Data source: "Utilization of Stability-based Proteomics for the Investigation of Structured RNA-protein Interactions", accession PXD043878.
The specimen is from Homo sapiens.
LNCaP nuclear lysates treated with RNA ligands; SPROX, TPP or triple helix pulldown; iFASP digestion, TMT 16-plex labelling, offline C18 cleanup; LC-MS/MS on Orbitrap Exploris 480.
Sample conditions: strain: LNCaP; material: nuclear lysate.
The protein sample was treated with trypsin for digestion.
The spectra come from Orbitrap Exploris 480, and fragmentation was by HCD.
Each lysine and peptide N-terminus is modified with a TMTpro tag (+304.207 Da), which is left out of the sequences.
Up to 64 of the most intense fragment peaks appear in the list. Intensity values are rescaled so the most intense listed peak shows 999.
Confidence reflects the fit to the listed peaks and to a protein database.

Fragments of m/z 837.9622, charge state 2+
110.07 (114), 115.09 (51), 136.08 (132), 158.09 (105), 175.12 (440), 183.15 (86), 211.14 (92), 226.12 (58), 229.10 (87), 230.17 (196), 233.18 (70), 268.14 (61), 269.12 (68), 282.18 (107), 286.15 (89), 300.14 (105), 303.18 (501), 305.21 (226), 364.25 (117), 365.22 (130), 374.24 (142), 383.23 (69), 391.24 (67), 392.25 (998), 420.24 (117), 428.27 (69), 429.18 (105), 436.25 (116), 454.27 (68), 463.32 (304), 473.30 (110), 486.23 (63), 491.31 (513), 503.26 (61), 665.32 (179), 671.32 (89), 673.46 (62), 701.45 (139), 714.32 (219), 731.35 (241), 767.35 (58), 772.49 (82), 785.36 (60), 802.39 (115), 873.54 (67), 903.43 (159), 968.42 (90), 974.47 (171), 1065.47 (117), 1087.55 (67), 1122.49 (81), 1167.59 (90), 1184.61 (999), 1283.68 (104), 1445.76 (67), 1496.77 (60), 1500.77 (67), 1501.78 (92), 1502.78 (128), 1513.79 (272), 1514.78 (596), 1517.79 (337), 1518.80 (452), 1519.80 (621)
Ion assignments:
175.12	y1 +R
303.18	y2 +Q
503.26	y4 +AE
731.35	y6 +PM
802.39	y7 +A
903.43	y8 +T
974.47	y9 +A
1087.55	y10 +L
1184.61	y11 +P
1283.68	y12 +V
392.25	b1 +S
491.31	b2 +V
701.45	b4 +PL
772.49	b5 +A
873.54	b6 +T
158.09	y1-NH3
286.15	y2-NH3
486.23	y4-NH3
714.32	y6-NH3
785.36	y7-NH3
1167.59	y11-NH3
473.30	b2-H2O
364.25	a1
463.32	a2
673.46	a4
183.15	internal PL-CO
211.14	internal PL
229.10	internal PM
282.18	internal PLA
300.14	internal APM
383.23	internal PLAT
429.18	internal PMAE
454.27	internal PLATA
305.21	whole tag
Candidate peptides:
  SVPLATAPMAEQR | 99%
Mods: only the fixed ones
Formula: C66[13C]7H124N18[15N]2O22S
Monoisotopic mass: 1673.9095 Da
Bond coverage: 10 of 12
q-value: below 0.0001
Organism: Homo sapiens
Observed mass: 1673.910 Da